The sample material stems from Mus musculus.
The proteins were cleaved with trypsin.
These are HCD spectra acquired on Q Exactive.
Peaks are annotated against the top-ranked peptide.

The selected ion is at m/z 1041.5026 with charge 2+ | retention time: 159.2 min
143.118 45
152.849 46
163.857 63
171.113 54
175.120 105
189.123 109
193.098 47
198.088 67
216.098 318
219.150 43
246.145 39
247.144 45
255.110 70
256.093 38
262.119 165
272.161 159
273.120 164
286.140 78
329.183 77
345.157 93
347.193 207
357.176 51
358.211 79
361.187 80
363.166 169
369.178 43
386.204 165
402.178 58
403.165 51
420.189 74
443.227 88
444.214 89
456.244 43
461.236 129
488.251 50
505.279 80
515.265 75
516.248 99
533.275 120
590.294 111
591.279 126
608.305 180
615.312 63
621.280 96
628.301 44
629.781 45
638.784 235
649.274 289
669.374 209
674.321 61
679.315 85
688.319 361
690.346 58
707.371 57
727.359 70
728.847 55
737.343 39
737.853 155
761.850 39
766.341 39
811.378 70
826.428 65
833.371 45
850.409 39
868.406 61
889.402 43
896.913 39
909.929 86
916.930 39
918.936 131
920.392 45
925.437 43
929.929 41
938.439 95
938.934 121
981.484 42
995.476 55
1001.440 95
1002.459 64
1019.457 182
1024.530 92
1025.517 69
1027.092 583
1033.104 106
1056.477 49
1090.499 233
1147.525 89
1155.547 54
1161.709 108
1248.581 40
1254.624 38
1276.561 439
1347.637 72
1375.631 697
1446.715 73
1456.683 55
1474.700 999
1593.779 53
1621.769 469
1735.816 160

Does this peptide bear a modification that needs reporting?
No, there is none to report.

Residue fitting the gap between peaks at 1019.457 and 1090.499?
The peaks are 71.042 apart, matching alanine (A) with residue mass 71.037.

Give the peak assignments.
{"b15+": 1474.700, "b14+": 1375.631, "b16+": 1621.769, "b13+": 1276.561, "b14++": 688.319, "int(NT)": 216.098, "b6+": 649.274, "b13++": 638.784, "b11+": 1090.499, "y4+": 347.193, "b10+": 1019.457, "y6+": 608.305, "int(FNT)": 363.166, "int(NTGL)": 386.204, "int(FN)": 262.119, "int(NTG)": 273.120, "b17+": 1735.816, "int(TGL)": 272.161, "b15++": 737.853, "b18++": 918.936, "y5+": 461.236, "y6-NH3+": 591.279, "b19-NH3++": 938.934, "y6-H2O+": 590.294, "y2+": 189.123, "a6+": 621.280, "b19-H2O++": 938.439, "b10-H2O+": 1001.440, "int(FNT-H2O)": 345.157, "y5-NH3+": 444.214, "b12+": 1147.525, "y5-H2O+": 443.227, "b18-H2O++": 909.929, "b14-H2O++": 679.315, "int(VFN)": 361.187, "int(GEV)": 286.140, "y4-H2O+": 329.183, "int(FNTG)": 420.189, "a14+": 1347.637, "int(NTG-H2O)": 255.110, "int(NT-H2O)": 198.088, "b17++": 868.406, "y7-NH3+": 690.346, "y7+": 707.371, "b15-H2O++": 728.847, "b15-H2O+": 1456.683, "b20-NH3++": 995.476, "y2-H2O+": 171.113, "a16+": 1593.779, "int(VAGE)": 357.176, "a2+": 193.098, "int(VF)": 247.144, "b9+": 920.392, "b13-H2O++": 629.781, "int(VF-CO)": 219.150, "y3+": 246.145}

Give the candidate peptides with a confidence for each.
GYSFGHPSSVAGEVVFNTGLG, 0.99

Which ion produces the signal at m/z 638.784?
m/z 638.784 is assigned as b13++, that is, the first 13 residues (GYSFGHPSSVAGE), charge 2+.

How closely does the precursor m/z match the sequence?
That is an error of +2.5 ppm, since the calculated m/z is 1041.5000.

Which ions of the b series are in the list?
b6, b9, b10, b11, b12, b13, b14, b15, b16, b17 and b18.